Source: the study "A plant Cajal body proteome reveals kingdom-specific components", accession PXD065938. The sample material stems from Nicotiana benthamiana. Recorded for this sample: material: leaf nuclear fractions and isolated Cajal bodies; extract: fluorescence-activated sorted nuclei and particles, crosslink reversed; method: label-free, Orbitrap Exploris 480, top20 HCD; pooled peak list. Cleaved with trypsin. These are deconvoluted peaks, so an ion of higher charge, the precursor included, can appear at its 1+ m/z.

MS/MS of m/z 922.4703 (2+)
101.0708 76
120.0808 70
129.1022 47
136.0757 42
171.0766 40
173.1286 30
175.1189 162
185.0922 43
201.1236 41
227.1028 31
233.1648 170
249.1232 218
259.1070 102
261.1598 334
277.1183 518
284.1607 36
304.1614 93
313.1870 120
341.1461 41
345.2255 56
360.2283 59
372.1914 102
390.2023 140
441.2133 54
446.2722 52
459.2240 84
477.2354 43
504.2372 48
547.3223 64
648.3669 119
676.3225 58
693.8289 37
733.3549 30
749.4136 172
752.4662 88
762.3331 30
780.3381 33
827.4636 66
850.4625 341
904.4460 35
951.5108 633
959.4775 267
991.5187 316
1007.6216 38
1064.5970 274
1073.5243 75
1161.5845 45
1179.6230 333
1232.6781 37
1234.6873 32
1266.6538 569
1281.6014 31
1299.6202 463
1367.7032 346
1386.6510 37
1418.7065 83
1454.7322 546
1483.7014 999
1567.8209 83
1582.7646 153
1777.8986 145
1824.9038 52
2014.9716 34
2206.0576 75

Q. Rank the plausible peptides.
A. EFLSTSDLTTTTTTAVR [very high, 99%]

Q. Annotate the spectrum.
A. 120.0808 -> imm(F) | 173.1286 -> internal LS-28 | 175.1189 -> y(1) | 201.1236 -> internal LS | 233.1648 -> internal FL-28 | 249.1232 -> a(2) | 259.1070 -> b(2)-18 | 261.1598 -> internal FL | 277.1183 -> b(2) | 345.2255 -> y(3) | 372.1914 -> b(3)-18 | 390.2023 -> b(3) | 446.2722 -> y(4) | 459.2240 -> b(4)-18 | 477.2354 -> b(4) | 547.3223 -> y(5) | 648.3669 -> y(6) | 749.4136 -> y(7) | 762.3331 -> b(7)-18 | 780.3381 -> b(7) | 850.4625 -> y(8) | 951.5108 -> y(9) | 1064.5970 -> y(10) | 1179.6230 -> y(11) | 1266.6538 -> y(12) | 1367.7032 -> y(13) | 1454.7322 -> y(14) | 1567.8209 -> y(15)